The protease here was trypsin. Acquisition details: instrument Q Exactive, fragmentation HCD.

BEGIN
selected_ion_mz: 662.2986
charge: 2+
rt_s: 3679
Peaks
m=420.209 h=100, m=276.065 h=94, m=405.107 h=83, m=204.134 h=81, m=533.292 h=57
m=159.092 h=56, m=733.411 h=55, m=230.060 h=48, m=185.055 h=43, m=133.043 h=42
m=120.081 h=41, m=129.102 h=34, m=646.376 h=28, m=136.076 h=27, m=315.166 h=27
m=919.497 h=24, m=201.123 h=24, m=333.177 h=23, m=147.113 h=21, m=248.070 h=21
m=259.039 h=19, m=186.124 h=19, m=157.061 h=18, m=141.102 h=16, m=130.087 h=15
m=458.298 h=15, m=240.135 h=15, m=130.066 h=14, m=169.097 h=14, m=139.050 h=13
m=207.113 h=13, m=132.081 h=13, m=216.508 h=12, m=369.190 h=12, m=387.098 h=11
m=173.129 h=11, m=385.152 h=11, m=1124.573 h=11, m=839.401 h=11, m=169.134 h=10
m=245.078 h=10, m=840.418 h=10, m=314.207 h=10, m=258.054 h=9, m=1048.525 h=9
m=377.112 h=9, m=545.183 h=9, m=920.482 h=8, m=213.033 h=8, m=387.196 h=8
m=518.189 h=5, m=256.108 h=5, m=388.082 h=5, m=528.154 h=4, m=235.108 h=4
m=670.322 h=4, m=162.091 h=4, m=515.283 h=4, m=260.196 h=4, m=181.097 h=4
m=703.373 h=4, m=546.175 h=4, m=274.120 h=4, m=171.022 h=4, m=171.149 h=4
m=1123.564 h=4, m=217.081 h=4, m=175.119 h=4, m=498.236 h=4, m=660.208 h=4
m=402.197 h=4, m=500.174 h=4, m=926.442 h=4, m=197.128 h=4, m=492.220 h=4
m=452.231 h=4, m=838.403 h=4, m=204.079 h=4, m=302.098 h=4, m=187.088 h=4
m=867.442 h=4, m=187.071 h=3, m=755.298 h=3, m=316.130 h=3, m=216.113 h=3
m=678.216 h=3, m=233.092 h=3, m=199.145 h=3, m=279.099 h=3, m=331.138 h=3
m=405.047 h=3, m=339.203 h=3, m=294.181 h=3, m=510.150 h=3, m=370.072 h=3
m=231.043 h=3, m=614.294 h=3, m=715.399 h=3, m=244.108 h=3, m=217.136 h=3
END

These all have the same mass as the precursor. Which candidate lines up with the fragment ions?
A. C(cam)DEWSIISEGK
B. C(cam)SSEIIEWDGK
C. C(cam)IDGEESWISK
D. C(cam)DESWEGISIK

Candidate A, C(cam)DEWSIISEGK.

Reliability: 0.99
Matched peaks: y1-H2O 129.10 | y1-NH3 130.09 | a1 133.04 | y1 147.11 | W immonium 159.09 | SI-CO internal 173.13 | y2-H2O 186.12 | EG internal 187.07 | SI internal 201.12 | y2 204.13 | SE internal 217.08 | DE internal 245.08 | a2 248.07 | WS-H2O internal 256.11 | b2-H2O 258.05 | WS internal 274.12 | b2 276.07 | SII internal 314.21 | y3-H2O 315.17 | EW internal 316.13 | y3 333.18 | a3 377.11 | b3-H2O 387.10 | y4-H2O 402.20 | b3 405.11 | y4 420.21 | y5-H2O 515.28 | DEWS internal 518.19 | y5 533.29 | y6 646.38 | b5-H2O 660.21 | b5 678.22 | y7-H2O 715.40 | y7 733.41 | y8 919.50 | y9 1048.53